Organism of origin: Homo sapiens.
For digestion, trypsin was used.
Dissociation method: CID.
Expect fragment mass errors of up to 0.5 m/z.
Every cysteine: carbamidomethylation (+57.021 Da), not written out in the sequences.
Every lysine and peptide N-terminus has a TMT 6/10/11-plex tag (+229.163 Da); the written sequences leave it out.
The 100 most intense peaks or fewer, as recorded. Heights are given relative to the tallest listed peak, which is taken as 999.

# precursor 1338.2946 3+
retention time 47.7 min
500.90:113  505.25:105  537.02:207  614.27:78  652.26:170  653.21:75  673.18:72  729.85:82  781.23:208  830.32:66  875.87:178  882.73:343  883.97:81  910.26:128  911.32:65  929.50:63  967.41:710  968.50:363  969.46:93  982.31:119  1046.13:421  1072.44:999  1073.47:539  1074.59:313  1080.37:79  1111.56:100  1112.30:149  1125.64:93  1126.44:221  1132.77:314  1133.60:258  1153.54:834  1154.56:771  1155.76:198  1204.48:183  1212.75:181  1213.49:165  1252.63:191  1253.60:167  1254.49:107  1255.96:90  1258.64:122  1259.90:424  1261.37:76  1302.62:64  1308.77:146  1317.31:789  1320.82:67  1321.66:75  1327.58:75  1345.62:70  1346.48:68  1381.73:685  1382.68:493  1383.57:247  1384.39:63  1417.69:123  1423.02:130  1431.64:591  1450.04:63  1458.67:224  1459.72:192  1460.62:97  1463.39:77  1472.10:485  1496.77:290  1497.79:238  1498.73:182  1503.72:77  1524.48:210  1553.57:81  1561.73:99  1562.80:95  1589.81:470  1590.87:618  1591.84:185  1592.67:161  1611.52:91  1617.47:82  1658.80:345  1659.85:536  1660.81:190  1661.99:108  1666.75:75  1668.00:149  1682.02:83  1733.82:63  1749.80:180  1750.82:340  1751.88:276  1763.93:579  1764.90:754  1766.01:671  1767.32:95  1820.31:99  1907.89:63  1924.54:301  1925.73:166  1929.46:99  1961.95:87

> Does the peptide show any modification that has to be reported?
Modifications to report: none.

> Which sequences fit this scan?
RVETNQDWSLMCPNECPGLDEVWGEEFEK (0.99)

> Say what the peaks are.
m/z 505.25: y(2)
m/z 652.26: y(3)
m/z 781.23: y(4)
m/z 910.26: y(5)
m/z 967.41: y(6)
m/z 1153.54: y(7)
m/z 1252.63: y(8)
m/z 1381.73: y(9)
m/z 1496.77: y(10)
m/z 1666.75: y(12)
m/z 1763.93: y(13)
m/z 882.73: y(13) 2+
m/z 1132.77: y(17) 2+
m/z 1212.75: y(18) 2+
m/z 1764.90: y(27) 2+
m/z 614.27: b(3)
m/z 1072.44: b(7)
m/z 537.02: b(7) 2+
m/z 1258.64: b(8)
m/z 1345.62: b(9)
m/z 1458.67: b(10)
m/z 729.85: b(10) 2+
m/z 1589.81: b(11)
m/z 1749.80: b(12)
m/z 1125.64: b(16) 2+
m/z 1327.58: b(9)-H2O
m/z 929.50: a(6)
m/z 653.21: y(3) iso1
m/z 911.32: y(5) iso1
m/z 968.50: y(6) iso1
m/z 1073.47: b(7) iso1
m/z 1253.60: y(8) iso1
m/z 1346.48: b(9) iso1
m/z 1382.68: y(9) iso1
m/z 1459.72: b(10) iso1
m/z 1497.79: y(10) iso1

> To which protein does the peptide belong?
Ribonucleoside-diphosphate reductase large subunit (RRM1, P23921), residues 341 to 369.